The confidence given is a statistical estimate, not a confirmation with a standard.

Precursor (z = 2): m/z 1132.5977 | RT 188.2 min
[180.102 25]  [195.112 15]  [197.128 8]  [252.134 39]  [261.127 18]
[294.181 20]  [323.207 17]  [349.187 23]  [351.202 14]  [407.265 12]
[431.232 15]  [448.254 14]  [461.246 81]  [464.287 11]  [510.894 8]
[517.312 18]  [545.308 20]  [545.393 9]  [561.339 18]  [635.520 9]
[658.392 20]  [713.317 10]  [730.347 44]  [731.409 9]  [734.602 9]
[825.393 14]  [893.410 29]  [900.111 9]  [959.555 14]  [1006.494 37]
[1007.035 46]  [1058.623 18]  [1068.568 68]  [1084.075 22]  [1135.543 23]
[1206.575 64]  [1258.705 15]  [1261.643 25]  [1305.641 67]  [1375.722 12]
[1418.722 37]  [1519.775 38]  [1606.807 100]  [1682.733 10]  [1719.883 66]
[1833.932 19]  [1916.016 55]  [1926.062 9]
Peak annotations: 461.246 -> y4 | 730.347 -> y7 +GPD | 893.410 -> y8 +Y | 1006.494 -> y9 +I | 1135.543 -> y10 +E | 1206.575 -> y11 +A | 1305.641 -> y12 +V | 1418.722 -> y13 +I | 1519.775 -> y14 +T | 1606.807 -> y15 +S | 1719.883 -> y16 +L | 1916.016 -> y18 +PV | 1007.035 -> y19 2+ +P | 1084.075 -> y21 2+ +PG | 195.112 -> b2 +PP | 252.134 -> b3 +G | 349.187 -> b4 +P | 545.308 -> b6 +PV | 658.392 -> b7 +L | 959.555 -> b10 +STI | 1058.623 -> b11 +V | 1258.705 -> b13 +AE | 713.317 -> y7-NH3 | 517.312 -> a6 | 197.128 -> int. PV | 294.181 -> int. PPV | 351.202 -> int. GPPV | 407.265 -> int. PPVL | 448.254 -> int. PGPPV | 561.339 -> int. PGPPVL
Top hit: PPGPPVLSTIVAEIYGPDQASR
Confidence: firm
Modified residues: none
Molecular formula: C102H162N26O32
Monoisotopic mass: 2263.1848 Da
Precursor error: -1.8 ppm
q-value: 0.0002
Protein: AcrB/AcrD/AcrF family protein (CT2047, Q8KAV4)
Protein's organism: Chlorobaculum tepidum
Precursor neutral mass: 2263.181 Da
Order taken from the database: P5-V6, G16-D18, Q19-R22

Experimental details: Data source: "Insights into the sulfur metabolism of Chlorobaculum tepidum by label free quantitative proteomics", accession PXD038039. The sample under study is from Chlorobaculum tepidum TLS. The protease used was trypsin. The experiment used HCD for fragmentation.